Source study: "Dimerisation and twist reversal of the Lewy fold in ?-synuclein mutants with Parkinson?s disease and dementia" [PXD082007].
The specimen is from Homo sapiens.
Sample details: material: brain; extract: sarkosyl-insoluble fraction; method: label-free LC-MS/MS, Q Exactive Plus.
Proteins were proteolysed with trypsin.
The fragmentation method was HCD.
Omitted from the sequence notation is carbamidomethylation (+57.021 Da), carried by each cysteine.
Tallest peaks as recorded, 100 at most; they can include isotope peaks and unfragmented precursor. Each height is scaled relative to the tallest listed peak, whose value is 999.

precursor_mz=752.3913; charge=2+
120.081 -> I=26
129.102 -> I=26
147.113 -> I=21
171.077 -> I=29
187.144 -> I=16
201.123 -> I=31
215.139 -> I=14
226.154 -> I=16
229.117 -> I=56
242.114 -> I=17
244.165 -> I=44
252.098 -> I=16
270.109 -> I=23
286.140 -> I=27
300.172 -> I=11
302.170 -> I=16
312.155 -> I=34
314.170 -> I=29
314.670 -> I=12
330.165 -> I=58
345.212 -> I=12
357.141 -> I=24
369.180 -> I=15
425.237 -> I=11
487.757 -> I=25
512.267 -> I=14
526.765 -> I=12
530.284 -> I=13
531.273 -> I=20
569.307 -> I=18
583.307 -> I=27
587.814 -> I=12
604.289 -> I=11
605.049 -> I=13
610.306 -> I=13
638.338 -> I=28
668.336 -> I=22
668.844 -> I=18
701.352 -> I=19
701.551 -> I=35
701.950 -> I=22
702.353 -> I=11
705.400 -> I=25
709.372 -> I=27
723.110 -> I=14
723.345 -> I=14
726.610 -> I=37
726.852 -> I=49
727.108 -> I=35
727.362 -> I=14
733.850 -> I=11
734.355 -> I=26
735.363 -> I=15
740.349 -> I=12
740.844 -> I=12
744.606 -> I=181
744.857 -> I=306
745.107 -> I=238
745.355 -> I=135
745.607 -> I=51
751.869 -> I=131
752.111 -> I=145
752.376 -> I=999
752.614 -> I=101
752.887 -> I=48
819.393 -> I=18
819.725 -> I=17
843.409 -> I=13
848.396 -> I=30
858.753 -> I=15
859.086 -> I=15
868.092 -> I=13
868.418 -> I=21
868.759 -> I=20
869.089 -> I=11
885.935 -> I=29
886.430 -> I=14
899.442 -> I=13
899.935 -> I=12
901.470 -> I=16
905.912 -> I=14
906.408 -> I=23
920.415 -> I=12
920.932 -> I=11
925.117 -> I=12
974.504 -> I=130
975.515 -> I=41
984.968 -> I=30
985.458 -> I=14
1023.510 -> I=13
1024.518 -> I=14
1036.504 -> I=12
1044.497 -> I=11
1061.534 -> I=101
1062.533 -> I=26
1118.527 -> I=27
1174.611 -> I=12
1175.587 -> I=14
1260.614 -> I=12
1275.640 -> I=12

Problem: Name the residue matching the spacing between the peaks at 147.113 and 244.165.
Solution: Gap of 97.052 observed, consistent with residue mass 97.053 for proline (P).

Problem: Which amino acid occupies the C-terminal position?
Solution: Lysine (K).

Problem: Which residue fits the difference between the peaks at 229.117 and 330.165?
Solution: The match is threonine (T): gap 101.048, residue mass 101.048.

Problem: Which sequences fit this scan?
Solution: VETISPGDGRTFPK
Probability correct: 0.99

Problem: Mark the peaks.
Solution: {"120.081": "imm. F", "129.102": "y1-H2O+", "147.113": "y1+", "201.123": "a2+", "226.154": "y2-H2O+", "229.117": "b2+", "242.114": "int. SPG", "244.165": "y2+", "270.109": "int. PGD", "302.170": "a3+", "312.155": "b3-H2O+", "330.165": "b3+", "357.141": "int. SPGD", "425.237": "b4-H2O+", "487.757": "y9++", "512.267": "b5-H2O+", "530.284": "b5+", "531.273": "y10++", "587.814": "y11++", "638.338": "y12++", "705.400": "y6+", "974.504": "y9+", "975.515": "y9+ isotope", "1044.497": "y10-NH3+", "1061.534": "y10+", "1062.533": "y10+ isotope", "1174.611": "y11+", "1260.614": "b12+"}

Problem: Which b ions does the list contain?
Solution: b2, b3, b5 and b12.

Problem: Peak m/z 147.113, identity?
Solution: The signal at m/z 147.113 corresponds to y1+, namely the last residue (K), charge 1+.